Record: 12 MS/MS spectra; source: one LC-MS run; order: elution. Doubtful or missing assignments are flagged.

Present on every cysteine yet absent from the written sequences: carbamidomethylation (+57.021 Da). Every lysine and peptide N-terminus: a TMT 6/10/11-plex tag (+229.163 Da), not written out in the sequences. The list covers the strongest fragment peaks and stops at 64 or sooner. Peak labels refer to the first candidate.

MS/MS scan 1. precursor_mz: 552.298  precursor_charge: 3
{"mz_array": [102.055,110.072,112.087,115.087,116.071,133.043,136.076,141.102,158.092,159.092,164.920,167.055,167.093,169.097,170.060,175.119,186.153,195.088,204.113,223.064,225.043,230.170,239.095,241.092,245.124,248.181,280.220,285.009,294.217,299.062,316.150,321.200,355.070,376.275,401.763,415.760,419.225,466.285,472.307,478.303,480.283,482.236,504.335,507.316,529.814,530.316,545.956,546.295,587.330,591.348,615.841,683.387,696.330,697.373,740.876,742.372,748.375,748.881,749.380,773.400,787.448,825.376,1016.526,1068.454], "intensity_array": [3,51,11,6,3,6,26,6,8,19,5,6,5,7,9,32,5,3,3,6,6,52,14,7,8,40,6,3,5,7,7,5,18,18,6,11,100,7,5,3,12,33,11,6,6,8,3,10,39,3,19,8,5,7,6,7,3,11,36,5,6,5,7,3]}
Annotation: 175.12 = y1 +R | 482.24 = y4 +GYS | 696.33 = y6 +VN[+0.9840] | 825.38 = y7 +E | 1068.45 = y9 +NE | 294.22 = b1^2 +K | 415.76 = b3^2 +NE | 480.28 = b4^2 +E | 529.81 = b5^2 +V | 587.33 = b6^2 +N[+0.9840] | 615.84 = b7^2 +G | 697.37 = b8^2 +Y | 158.09 = y1-17 | 245.12 = y2-17 | 546.30 = precursor-18^3 | 102.06 = imm(E) | 112.09 = imm(R-17) | 136.08 = imm(Y) | 230.17 = tag ion | 530.32 = b5^2 13C
Best hit: KNEEVN[+0.9840]GYSR
Estimated confidence: very strong
Close rivals: none

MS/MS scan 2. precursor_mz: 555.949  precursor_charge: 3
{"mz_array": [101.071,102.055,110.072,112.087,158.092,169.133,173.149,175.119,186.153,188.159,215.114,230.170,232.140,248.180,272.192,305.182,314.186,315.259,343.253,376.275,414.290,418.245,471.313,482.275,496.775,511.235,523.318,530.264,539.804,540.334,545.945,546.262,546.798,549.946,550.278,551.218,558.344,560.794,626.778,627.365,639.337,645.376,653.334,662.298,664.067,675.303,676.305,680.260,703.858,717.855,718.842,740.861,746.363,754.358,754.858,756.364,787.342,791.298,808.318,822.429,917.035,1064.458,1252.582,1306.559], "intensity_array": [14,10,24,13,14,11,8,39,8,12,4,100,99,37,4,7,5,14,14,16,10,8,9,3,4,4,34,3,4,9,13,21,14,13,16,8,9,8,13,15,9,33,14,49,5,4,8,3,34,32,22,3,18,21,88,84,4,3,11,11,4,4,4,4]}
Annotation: 175.12 = y1 +R | 232.14 = y2 +G | 546.26 = y5 +GQE | 511.24 = y9^2 | 626.78 = y12^2 +GSS | 662.30 = y13^2 +A | 343.25 = b1 +I | 414.29 = b2 +A | 471.31 = b3 +G | 558.34 = b4 +S | 645.38 = b5 +S | 158.09 = y1-17 | 215.11 = y2-17 | 680.26 = y6-17 | 808.32 = y7-17 | 1306.56 = y13-17 | 540.33 = b4-18 | 627.37 = b5-18 | 315.26 = a1 | 549.95 = precursor-18^3 | 550.28 = precursor-17^3 | 101.07 = imm(Q) | 102.06 = imm(E) | 112.09 = imm(R-17) | 230.17 = tag ion
Best hit: IAGSSPVQEGQEGR plus a sodium ion in place of a proton (+21.982 Da), site not determined
Estimated confidence: strong
Close rivals: none

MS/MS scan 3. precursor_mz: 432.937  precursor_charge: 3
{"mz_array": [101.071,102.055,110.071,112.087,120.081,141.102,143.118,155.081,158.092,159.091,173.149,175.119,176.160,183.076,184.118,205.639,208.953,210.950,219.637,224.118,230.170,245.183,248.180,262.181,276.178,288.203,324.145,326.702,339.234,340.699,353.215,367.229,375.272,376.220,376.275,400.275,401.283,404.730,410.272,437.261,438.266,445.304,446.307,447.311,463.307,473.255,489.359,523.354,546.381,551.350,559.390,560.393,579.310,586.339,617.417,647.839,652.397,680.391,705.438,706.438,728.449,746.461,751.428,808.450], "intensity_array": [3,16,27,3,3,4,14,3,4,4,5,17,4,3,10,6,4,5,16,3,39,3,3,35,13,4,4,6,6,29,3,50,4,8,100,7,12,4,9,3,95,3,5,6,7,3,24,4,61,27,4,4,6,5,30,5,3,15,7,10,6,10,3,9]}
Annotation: 376.28 = y1 +K | 489.36 = y2 +L | 245.18 = y2^2 | 546.38 = y3 +G | 617.42 = y4 +A | 746.46 = y5 +E | 367.23 = b1 +H | 184.12 = b1^2 | 438.27 = b2 +A | 219.64 = b2^2 | 551.35 = b3 +L | 276.18 = b3^2 | 680.39 = b4 +E | 340.70 = b4^2 | 751.43 = b5 +A | 376.22 = b5^2 | 808.45 = b6 +G | 404.73 = b6^2 | 728.45 = y5-18 | 339.23 = a1 | 410.27 = a2 | 523.35 = a3 | 652.40 = a4 | 102.06 = imm(E) | 110.07 = imm(H) | 230.17 = tag ion
Best hit: HALEAGLK
Estimated confidence: very strong
Close rivals: none

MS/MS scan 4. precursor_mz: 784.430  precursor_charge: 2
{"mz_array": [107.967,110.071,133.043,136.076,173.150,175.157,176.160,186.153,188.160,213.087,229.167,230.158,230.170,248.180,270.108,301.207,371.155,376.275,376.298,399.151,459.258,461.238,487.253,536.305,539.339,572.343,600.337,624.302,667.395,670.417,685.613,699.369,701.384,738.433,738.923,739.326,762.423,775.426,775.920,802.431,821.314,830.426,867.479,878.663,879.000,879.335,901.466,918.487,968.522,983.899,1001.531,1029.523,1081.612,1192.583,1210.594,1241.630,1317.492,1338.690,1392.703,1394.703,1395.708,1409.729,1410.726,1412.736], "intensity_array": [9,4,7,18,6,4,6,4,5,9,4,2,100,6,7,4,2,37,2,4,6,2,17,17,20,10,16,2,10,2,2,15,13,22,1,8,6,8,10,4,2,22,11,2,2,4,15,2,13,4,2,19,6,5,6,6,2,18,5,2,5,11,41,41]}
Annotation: 376.28 = y1 +K | 539.34 = y2 +Y | 667.40 = y3 +Q | 738.43 = y4 +A | 867.48 = y5 +E | 968.52 = y6 +T | 1081.61 = y7 +L | 1241.63 = y8 +C | 487.25 = b2 +PC | 600.34 = b3 +L | 701.38 = b4 +T | 830.43 = b5 +E | 901.47 = b6 +A | 1029.52 = b7 +Q | 1192.58 = b8 +Y | 459.26 = a2 | 572.34 = a3 | 802.43 = a5 | 1001.53 = a7 | 775.43 = precursor-18^2 | 775.92 = precursor-17^2 | 133.04 = imm(C(cam)) | 136.08 = imm(Y) | 230.17 = tag ion
Best hit: PCLTEAQYK
Estimated confidence: very strong
Close rivals: none

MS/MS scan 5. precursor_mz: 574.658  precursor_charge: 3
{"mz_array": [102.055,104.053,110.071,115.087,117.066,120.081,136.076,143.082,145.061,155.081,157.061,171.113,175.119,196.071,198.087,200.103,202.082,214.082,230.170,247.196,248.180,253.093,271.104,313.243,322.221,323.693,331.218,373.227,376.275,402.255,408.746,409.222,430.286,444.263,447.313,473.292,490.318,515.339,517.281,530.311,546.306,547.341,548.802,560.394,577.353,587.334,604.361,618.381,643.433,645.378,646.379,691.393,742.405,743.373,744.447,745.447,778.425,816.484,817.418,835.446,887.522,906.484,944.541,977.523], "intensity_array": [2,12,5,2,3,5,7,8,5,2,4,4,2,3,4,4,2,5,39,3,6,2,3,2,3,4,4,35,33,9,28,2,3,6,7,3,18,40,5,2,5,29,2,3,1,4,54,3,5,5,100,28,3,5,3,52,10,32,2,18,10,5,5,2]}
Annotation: 175.12 = y1 +R | 646.38 = b4 | 745.45 = b5 +V | 816.48 = b6 +A | 887.52 = b7 +A | 944.54 = b8 +G | 618.38 = a4 | 200.10 = int. AAG | 104.05 = imm(M) | 230.17 = tag ion
Best hit: VM[+15.9949]GLVAAGGLATCVR selected as M+2
Estimated confidence: weak
Close rivals: none

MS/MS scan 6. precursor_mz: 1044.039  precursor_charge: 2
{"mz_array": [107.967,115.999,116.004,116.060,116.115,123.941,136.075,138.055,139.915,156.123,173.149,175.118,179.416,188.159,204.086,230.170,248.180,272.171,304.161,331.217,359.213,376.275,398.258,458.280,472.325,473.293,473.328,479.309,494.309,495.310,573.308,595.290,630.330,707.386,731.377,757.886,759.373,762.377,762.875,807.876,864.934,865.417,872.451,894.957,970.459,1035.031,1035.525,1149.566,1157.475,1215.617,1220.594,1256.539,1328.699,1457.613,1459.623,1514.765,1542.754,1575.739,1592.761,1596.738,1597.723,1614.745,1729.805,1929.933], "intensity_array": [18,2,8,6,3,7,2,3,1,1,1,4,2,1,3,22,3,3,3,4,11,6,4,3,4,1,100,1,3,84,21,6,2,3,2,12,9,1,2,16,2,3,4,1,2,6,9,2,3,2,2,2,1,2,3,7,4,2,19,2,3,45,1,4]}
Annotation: 376.28 = y1 +K | 473.33 = y2 +P | 1215.62 = y9 | 1328.70 = y10 +I | 1514.77 = y12 +GE | 757.89 = y12^2 | 864.93 = y14^2 +VD | 359.21 = b1 +E | 458.28 = b2 +V | 573.31 = b3 +D | 630.33 = b4 +G | 759.37 = b5 +E | 872.45 = b6 +I | 1035.53 = b7 +Y | 1149.57 = b8 +N | 1220.59 = b9 +A | 1614.75 = b13 | 1596.74 = b13-18 | 1597.72 = b13-17 | 331.22 = a1 | 731.38 = a5 | 1035.03 = precursor-18^2 | 136.08 = imm(Y) | 230.17 = tag ion
Best hit: EVDGEIYNASGIDPK with a sodium ion in place of a proton (+21.982 Da); the site is not settled
Estimated confidence: strong
Close rivals: none

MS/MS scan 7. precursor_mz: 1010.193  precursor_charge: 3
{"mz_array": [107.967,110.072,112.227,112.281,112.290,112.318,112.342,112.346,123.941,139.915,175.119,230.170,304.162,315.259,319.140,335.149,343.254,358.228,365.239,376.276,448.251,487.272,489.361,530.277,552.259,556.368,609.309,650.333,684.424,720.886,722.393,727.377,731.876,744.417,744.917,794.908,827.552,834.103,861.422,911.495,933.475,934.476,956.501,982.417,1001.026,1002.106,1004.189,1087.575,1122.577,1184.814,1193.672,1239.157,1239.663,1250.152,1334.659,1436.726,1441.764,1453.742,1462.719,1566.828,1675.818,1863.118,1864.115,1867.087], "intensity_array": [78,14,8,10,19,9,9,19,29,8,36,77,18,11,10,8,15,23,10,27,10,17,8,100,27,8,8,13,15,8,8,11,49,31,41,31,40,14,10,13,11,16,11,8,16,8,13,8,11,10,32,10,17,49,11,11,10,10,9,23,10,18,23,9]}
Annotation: 175.12 = y1 +R | 448.25 = y4 +TAT | 861.42 = y7 +HFE | 1453.74 = y13 | 727.38 = y13^2 | 1566.83 = y14 +L | 1250.15 = y20^2 | 358.23 = b1 +Q | 530.28 = b3 +GD | 731.88 = b9^2 | 1436.73 = y13-17 | 1004.19 = precursor-18^3 | 933.48 = int. PHGKFD[+21.9819] | 110.07 = imm(H) | 230.17 = tag ion
Best hit: QGDPHGKFDLPPGVLEHFETATR, carrying a sodium ion in place of a proton (+21.982 Da) at an undetermined site
Estimated confidence: weak
Close rivals: none

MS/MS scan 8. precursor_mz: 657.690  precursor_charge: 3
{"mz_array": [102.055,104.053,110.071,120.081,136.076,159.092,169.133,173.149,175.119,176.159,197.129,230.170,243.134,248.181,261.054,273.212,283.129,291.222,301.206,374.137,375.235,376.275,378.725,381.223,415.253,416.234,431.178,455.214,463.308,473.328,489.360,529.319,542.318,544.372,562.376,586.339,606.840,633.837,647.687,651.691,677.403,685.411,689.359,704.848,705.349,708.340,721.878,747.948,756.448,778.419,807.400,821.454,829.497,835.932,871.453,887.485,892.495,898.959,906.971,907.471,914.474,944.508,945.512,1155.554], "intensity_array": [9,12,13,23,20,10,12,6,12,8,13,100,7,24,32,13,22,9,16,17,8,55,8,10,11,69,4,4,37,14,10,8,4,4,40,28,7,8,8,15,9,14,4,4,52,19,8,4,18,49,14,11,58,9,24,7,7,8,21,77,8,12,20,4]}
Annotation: no assignments
Best hit: unknown

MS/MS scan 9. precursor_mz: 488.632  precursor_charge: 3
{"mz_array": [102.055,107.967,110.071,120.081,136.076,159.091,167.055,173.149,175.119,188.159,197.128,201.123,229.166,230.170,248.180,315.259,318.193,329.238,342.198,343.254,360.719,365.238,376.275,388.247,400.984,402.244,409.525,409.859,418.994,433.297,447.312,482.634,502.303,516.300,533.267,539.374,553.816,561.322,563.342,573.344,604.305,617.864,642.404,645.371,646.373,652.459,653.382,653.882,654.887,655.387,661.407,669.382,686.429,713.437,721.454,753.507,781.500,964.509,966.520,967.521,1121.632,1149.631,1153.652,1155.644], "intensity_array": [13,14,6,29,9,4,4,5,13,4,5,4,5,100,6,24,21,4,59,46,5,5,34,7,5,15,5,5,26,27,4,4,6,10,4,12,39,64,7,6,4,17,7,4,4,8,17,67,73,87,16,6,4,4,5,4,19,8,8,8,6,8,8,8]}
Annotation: 376.28 = y1 +K | 433.30 = y2 +G | 342.20 = y4^2 +VE[+21.9819] | 1121.63 = y8 | 561.32 = y8^2 | 343.25 = b1 +L | 539.37 = b3 +PV | 652.46 = b4 +L | 781.50 = b5 +E | 315.26 = a1 | 753.51 = a5 | 482.63 = precursor-18^3 | 102.06 = imm(E) | 230.17 = tag ion
Best hit: LPVLEVEGK plus a sodium ion in place of a proton (+21.982 Da), site not determined
Estimated confidence: strong
Close rivals: none

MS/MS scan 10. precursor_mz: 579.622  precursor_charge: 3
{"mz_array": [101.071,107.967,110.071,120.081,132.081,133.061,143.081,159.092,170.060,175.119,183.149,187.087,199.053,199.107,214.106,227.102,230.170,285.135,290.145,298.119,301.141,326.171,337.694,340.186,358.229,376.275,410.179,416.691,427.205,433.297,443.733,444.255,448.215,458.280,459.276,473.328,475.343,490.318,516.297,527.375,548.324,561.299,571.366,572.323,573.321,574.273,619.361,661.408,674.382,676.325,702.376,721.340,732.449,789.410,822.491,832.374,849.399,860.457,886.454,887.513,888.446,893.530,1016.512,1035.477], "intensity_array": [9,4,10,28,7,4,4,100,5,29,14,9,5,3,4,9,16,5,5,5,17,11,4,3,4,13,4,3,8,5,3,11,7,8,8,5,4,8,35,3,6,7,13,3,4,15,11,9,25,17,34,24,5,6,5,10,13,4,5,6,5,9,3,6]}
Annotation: 175.12 = y1 +R | 290.15 = y2 +D | 427.21 = y3 +H | 214.11 = y3^2 | 574.27 = y4 +F | 721.34 = y5 +F | 849.40 = y6 +Q | 1035.48 = y7 +W | 358.23 = b2 +GA | 459.28 = b3 +T | 516.30 = b4 +G | 702.38 = b5 +W | 1016.51 = b7 +WQ | 410.18 = y3-17 | 832.37 = y6-17 | 416.69 = y6-17^2 | 674.38 = a5 | 285.14 = int. FH | 101.07 = imm(Q) | 110.07 = imm(H) | 120.08 = imm(F) | 159.09 = imm(W) | 230.17 = tag ion
Best hit: GATGWWQFFHDR
Estimated confidence: very strong
Close rivals: none

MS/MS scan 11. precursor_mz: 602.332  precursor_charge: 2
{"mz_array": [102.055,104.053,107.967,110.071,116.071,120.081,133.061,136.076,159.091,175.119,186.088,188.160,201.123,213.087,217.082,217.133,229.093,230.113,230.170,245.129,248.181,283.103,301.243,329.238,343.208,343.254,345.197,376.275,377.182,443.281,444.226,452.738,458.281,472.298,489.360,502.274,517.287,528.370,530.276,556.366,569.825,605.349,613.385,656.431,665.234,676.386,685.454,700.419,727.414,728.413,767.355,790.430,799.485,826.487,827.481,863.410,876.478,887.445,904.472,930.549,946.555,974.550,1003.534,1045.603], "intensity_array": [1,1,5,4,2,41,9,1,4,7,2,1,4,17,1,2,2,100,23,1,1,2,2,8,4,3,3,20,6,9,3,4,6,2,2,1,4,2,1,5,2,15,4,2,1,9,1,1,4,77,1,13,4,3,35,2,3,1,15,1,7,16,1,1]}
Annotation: 133.06 = y1 +N | 230.11 = y2 +P | 377.18 = y3 +F | 329.24 = b1 +V | 443.28 = b2 +N | 556.37 = b3 +L | 613.39 = b4 +G | 728.41 = b5 +D | 827.48 = b6 +V | 974.55 = b7 +F | 213.09 = y2-17 | 301.24 = a1 | 528.37 = a3 | 700.42 = a5 | 799.49 = a6 | 946.56 = a7 | 217.13 = int. FP-28 | 245.13 = int. FP | 120.08 = imm(F) | 230.17 = tag ion
Best hit: VNLGDVFPN
Estimated confidence: very strong
Close rivals: none

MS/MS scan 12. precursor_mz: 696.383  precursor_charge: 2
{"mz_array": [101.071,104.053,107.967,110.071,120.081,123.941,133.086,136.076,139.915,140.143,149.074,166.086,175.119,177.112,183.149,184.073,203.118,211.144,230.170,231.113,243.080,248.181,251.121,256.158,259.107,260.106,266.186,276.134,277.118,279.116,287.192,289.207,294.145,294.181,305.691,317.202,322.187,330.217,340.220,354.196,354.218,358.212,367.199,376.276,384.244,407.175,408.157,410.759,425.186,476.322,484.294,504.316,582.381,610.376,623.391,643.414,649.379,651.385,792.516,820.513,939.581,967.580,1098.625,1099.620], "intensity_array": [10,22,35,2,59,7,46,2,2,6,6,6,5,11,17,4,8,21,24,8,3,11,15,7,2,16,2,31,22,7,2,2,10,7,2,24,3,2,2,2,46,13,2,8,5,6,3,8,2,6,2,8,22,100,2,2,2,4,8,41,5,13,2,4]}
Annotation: 166.09 = y1 +F | 294.15 = y2 +Q | 425.19 = y3 +M | 317.20 = b1 +S | 610.38 = b4 +PPV | 820.51 = b6 +PI | 967.58 = b7 +F | 1098.63 = b8 +M | 276.13 = y2-18 | 277.12 = y2-17 | 407.18 = y3-18 | 408.16 = y3-17 | 289.21 = a1 | 582.38 = a4 | 792.52 = a6 | 939.58 = a7 | 294.18 = int. PPV | 358.21 = int. PIF | 504.32 = int. PPVPI | 651.39 = int. PPVPIF | 101.07 = imm(Q) | 104.05 = imm(M) | 120.08 = imm(F) | 230.17 = tag ion
Best hit: SPPVPIFMQF
Estimated confidence: very strong
Close rivals: none

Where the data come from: Material from Eriocheir sinensis was analysed. Androgenic glands ground in liquid nitrogen, sonicated in lysis buffer, proteins digested; peptides likely fractionated and analysed by LC-MS/MS on a Q Exactive HF. Recorded for this sample: material: androgenic gland. Peptides were produced with trypsin as the protease. Fragmentation was carried out by HCD, with Q Exactive HF as the instrument.